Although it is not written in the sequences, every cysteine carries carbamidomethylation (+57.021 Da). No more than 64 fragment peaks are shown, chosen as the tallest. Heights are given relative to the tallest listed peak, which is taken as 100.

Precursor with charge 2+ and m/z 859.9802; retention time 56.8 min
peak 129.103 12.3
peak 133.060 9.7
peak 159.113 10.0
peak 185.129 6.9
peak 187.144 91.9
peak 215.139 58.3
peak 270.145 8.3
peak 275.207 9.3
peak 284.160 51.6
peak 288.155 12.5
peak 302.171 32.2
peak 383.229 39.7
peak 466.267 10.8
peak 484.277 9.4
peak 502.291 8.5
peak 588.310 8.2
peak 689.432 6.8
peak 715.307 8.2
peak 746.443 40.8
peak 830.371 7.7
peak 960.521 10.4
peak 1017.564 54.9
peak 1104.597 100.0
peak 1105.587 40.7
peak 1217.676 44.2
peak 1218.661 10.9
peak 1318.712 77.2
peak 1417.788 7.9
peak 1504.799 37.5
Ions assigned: 1104.597 = y11; 187.144 = a2; 1318.712 = y13; 215.139 = b2; 1017.564 = y10; 284.160 = b3-18; 1217.676 = y12; 746.443 = y7; 383.229 = b4-18; 1504.799 = y15; 302.171 = b3; 288.155 = internal SVT; 129.103 = y1-18; 960.521 = y9; 484.277 = b5-18; 275.207 = y2; 502.291 = b5; 270.145 = internal SVT-18; 1417.788 = y14; 689.432 = y6
Assignment: TISVTLSGVDGATEIKK
Confidence in the match: 0.99
Modified residues: none
Monoisotopic mass: 1717.9462 Da
Error: -0.2 ppm
Intensity explained: 86%
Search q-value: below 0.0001
Protein: Phosphoglucomutase (IGS65_002860, A0AAX1K4R5)
Location: 458-474
Organism: Streptococcus mutans
Measured neutral mass: 1717.946 Da
Order not shown by the fragments: T1-I2, V9-D10, A12-I15

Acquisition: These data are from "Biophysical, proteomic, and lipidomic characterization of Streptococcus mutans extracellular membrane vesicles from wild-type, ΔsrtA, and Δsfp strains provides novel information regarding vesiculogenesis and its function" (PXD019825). Taxon: Streptococcus mutans serotype C. Digest: trypsin. The instrument used was Q Exactive HF.